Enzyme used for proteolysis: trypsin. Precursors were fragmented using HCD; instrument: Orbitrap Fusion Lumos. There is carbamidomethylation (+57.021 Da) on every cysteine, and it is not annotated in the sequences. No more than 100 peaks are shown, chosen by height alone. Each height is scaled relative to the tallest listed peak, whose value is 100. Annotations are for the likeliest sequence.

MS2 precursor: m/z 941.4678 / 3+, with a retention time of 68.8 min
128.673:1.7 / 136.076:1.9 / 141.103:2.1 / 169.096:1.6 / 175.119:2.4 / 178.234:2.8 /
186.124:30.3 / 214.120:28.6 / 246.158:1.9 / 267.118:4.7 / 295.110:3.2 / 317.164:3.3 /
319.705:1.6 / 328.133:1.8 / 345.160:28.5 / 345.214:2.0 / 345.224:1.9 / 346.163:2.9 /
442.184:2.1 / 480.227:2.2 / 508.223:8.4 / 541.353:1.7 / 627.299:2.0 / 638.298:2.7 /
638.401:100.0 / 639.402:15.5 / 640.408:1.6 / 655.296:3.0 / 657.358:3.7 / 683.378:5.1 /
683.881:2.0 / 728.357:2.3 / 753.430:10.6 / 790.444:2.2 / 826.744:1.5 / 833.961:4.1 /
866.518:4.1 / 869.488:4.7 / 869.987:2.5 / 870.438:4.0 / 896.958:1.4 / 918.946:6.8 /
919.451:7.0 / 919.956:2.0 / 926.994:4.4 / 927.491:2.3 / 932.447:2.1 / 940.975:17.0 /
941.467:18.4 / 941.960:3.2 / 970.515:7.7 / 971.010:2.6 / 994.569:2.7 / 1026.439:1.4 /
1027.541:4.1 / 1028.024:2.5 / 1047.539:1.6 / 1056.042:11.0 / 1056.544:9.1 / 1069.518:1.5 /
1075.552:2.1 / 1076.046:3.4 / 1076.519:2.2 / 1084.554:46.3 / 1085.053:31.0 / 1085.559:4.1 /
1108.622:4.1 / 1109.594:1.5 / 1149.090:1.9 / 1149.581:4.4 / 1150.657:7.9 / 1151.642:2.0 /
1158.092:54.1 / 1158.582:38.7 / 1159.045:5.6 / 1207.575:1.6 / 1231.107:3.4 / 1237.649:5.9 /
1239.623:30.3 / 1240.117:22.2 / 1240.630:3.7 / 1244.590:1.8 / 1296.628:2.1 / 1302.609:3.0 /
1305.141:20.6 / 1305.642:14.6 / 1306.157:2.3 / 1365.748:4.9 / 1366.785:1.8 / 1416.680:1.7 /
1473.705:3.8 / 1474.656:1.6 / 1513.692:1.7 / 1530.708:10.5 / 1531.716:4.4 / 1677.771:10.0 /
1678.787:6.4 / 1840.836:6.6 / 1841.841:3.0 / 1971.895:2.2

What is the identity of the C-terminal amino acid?
Arginine (R).

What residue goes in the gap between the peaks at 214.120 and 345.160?
A gap of 131.040 fits methionine (M), residue mass 131.040.

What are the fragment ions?
immonium Y 136.08 | y(1) 175.12 | a(2) 186.12 | b(2) 214.12 | y(2) 246.16 | int(MY-CO) 267.12 | int(MY) 295.11 | a(3) 317.16 | y(6)++ 319.71 | b(3)-NH3 328.13 | b(3) 345.16 | y(3) 345.22 | b(3) iso1 346.16 | int(MYF) 442.18 | a(4) 480.23 | b(4) 508.22 | y(5) 541.35 | a(5) 627.30 | y(6) 638.40 | y(6) iso1 639.40 | y(6) iso2 640.41 | b(5) 655.30 | y(12)++ 683.38 | y(12)++ iso1 683.88 | y(7) 753.43 | y(14)++ 790.44 | y(23)+++ 826.74 | y(15)++ 833.96 | y(8) 866.52 | y(16)++ 869.49 | y(16)++ iso1 869.99 | y(17)++ 926.99 | y(17)++ iso1 927.49 | p+++ 941.47 | y(18)++ 970.52 | y(18)++ iso1 971.01 | y(9) 994.57 | y(19)++ 1027.54 | y(20)-NH3++ 1047.54 | y(20)++ 1056.04 | y(20)++ iso1 1056.54 | y(21)-H2O++ 1075.55 | y(21)-NH3++ 1076.05 | y(21)++ 1084.55 | y(21)++ iso1 1085.05 | y(21)++ iso2 1085.56 | y(10) 1108.62 | y(22)-H2O++ 1149.09 | y(22)-NH3++ 1149.58 | y(22)++ 1158.09 | y(23)-NH3++ 1231.11 | y(11) 1237.65 | y(23)++ 1239.62 | y(23)++ iso1 1240.12 | y(24)-NH3++ 1296.63 | y(24)++ 1305.14 | y(24)++ iso1 1305.64 | y(12) 1365.75

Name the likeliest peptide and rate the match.
1) NVMYFGGNSDASTIKENQIDPPVVAR (prob. 99%)